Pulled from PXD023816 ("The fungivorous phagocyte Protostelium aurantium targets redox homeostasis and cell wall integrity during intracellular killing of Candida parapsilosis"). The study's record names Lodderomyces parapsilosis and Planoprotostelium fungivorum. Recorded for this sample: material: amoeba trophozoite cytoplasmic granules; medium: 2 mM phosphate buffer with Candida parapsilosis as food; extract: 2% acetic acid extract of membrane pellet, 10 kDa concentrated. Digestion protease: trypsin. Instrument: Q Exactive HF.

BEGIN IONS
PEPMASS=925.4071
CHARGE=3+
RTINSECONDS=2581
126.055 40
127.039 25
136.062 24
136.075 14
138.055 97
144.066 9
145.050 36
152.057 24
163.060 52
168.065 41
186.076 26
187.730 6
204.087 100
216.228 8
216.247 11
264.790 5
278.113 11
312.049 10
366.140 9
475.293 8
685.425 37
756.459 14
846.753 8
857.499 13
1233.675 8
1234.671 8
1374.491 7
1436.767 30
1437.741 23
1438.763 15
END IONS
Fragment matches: 136.075 (Y immonium); 138.055 (ox HexNAc fragment); 144.066 (ox HexNAc fragment); 168.065 (ox HexNAc-2H2O); 186.076 (ox HexNAc-H2O); 204.087 (ox HexNAc); 278.113 (b2); 366.140 (ox HexHexNAc); 475.293 (y4); 685.425 (y6); 756.459 (y7); 857.499 (y8); 1233.675 (Y0); 1234.671 (Y0 M+1); 1436.767 (Y1)
ID: YN[Glycan:HexNAc2Hex7]VTAPITNLK
Est. probability: 0.90
Alternative assignments: none close
Modifications: an N-glycan of composition HexNAc2Hex7 on N2
Elemental formula: C114H188N16O62
Mass error: -2.0 ppm
Cleavages seen: 5 of 10
Protein's organism: Planoprotostelium fungivorum
Observed mass: 2773.199 Da
Stretches of unproven order: Y1-N2, P6-I7, T8-K11